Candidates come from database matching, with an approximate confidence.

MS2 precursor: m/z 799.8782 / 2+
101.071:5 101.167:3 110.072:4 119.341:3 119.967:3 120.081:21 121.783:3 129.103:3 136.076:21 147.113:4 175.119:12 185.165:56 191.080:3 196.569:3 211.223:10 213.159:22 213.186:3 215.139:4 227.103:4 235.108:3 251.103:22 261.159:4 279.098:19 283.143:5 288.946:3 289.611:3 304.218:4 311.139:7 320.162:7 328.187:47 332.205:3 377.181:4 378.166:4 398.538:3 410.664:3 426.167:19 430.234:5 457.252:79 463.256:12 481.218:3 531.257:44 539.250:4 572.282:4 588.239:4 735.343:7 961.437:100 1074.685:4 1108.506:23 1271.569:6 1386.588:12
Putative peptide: LVDYFPEYDGPQR
Confidence in the match: secure
PTMs: none
Molecular formula: C74H103N17O23
Precursor mass error: +0.4 ppm
Intensity explained: 76%
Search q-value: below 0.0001
Source protein: Guanine nucleotide-binding protein G(q) subunit alpha (GNAQ, P50148)
Protein's organism: Homo sapiens
Peptide ends: one end was not made by the enzyme
Order not fixed by the main ion series: L1-V2, P6-E7, G10-Q12
Peak assignments: 101.071 = Q immonium, 120.081 = F immonium, 136.076 = Y immonium, 175.119 = y1, 185.165 = a2, 213.159 = b2, 227.103 = int. PE, 251.103 = int. DY-CO, 279.098 = int. DY, 283.143 = int. YF-CO, 311.139 = int. YF, 328.187 = b3, 378.166 = int. VDY, 426.167 = int. DYF, 457.252 = y4, 481.218 = y8²⁺, 572.282 = y5, 735.343 = y6, 961.437 = y8, 1108.506 = y9, 1271.569 = y10, 1386.588 = y11

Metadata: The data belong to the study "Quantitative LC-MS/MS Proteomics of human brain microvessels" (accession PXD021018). The material is from Homo sapiens. The sample: material: brain microvessels; extract: tryptic peptides (FASP). Protease: trypsin. How were the spectra acquired? On Q Exactive HF, using HCD.